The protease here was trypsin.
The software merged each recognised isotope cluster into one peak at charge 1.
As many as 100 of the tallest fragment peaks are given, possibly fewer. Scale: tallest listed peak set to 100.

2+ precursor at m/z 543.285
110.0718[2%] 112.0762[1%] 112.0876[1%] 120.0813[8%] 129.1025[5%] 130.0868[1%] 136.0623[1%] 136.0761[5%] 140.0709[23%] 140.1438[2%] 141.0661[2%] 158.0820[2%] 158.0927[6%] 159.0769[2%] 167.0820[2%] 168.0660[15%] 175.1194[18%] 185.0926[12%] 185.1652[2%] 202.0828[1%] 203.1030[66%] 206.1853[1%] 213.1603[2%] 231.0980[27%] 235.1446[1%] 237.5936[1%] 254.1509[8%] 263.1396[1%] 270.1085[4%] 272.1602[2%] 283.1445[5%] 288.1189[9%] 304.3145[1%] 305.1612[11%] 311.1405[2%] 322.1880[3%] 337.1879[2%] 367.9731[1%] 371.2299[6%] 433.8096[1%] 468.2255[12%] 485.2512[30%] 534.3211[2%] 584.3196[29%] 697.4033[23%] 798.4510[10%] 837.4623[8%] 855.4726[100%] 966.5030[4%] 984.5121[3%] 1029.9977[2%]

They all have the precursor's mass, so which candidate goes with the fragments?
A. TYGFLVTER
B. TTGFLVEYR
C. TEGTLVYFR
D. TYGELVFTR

Answer: C
Compare the matched b and y ions: 2 for A, 3 for B, 10 for C and 2 for D.

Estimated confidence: 99%
Peak labels: 112.09 is immonium R-NH3, 120.08 is immonium F, 136.08 is immonium Y, 141.07 is int. GT-H2O, 158.09 is y(1)-NH3, 159.08 is int. GT, 175.12 is y(1), 185.17 is int. LV-CO, 203.10 is a(2), 213.16 is int. LV, 231.10 is b(2), 235.14 is int. VY-CO, 254.15 is int. GTL-H2O, 263.14 is int. VY, 270.11 is b(3)-H2O, 272.16 is int. GTL, 283.14 is int. YF-CO, 288.12 is b(3), 305.16 is y(2)-NH3, 311.14 is int. YF, 322.19 is y(2), 371.23 is int. GTLV, 468.23 is y(3)-NH3, 485.25 is y(3), 584.32 is y(4), 697.40 is y(5), 798.45 is y(6), 837.46 is y(7)-H2O, 855.47 is y(7), 966.50 is y(8)-H2O, 984.51 is y(8)